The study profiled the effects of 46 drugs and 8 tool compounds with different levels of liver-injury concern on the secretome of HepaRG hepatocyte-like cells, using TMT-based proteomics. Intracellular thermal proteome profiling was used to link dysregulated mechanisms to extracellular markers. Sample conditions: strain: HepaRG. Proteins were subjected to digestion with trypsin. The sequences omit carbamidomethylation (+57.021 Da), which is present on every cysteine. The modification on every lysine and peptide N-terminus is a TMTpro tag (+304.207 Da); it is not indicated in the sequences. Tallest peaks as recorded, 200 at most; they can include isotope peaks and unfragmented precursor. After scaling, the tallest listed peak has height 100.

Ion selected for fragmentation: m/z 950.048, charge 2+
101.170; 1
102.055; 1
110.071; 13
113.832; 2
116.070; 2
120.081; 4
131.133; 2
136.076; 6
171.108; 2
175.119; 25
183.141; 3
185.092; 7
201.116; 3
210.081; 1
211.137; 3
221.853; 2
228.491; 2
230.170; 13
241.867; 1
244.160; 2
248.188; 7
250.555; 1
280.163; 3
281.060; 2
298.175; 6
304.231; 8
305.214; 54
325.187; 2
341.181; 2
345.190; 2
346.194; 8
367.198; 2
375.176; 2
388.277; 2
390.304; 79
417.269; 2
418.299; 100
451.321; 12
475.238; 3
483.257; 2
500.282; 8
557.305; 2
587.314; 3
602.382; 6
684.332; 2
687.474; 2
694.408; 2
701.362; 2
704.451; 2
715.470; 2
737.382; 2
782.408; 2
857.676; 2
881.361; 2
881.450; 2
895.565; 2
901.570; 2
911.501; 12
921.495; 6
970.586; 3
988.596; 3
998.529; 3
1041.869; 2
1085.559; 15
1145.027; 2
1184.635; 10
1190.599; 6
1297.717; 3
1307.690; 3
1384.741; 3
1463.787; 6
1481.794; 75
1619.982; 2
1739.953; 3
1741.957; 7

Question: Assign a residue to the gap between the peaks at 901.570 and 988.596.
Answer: The observed gap, 87.026, agrees with the residue mass of serine (S), 87.032.

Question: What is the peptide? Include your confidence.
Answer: IPSIVSSPLNSPLDR - confident

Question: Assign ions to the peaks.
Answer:
| m/z | ion |
|---|---|
| 175.119 | y1 +R |
| 500.282 | y4 +PLD |
| 587.314 | y5 +S |
| 701.362 | y6 +N |
| 911.501 | y8 +PL |
| 998.529 | y9 +S |
| 1085.559 | y10 +S |
| 1184.635 | y11 +V |
| 1297.717 | y12 +I |
| 1384.741 | y13 +S |
| 1481.794 | y14 +P |
| 418.299 | b1 +I |
| 602.382 | b3 +PS |
| 715.470 | b4 +I |
| 901.570 | b6 +VS |
| 988.596 | b7 +S |
| 483.257 | y4-NH3 |
| 684.332 | y6-NH3 |
| 1463.787 | y14-H2O |
| 970.586 | b7-H2O |
| 390.304 | a1 |
| 687.474 | a4 |
| 185.092 | internal PS |
| 298.175 | internal PSI |
| 325.187 | internal PLN |
| 305.214 | whole tag |
| 131.133 | reporter |

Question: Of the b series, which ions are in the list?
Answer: b1, b3, b4, b6 and b7.

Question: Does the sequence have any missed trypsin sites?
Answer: No missed sites.